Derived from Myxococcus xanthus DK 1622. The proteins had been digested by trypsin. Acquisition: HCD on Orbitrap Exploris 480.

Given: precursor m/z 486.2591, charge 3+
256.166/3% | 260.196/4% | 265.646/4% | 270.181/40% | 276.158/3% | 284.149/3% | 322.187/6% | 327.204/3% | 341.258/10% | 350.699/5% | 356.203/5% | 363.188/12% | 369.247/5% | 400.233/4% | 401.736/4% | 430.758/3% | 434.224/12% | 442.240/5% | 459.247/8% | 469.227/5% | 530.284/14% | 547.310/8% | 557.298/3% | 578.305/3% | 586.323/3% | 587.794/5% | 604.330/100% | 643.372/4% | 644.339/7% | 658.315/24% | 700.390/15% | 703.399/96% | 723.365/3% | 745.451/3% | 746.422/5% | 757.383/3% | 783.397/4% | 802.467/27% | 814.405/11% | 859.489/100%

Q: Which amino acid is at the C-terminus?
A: Arginine [R].

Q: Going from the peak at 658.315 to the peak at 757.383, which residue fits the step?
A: Taking the difference yields 99.068, in agreement with valine (V), residue mass 99.068.

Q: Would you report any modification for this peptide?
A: No.

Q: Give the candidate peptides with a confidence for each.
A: RDGITDVGLAHFR [confident]

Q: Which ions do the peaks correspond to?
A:
658.315	b6
700.390	y6
530.284	y4
434.224	y12³⁺
814.405	b8
459.247	y3
322.187	y2
442.240	b4
350.699	y6²⁺
643.372	y5
265.646	y4²⁺
400.233	y7²⁺
757.383	b7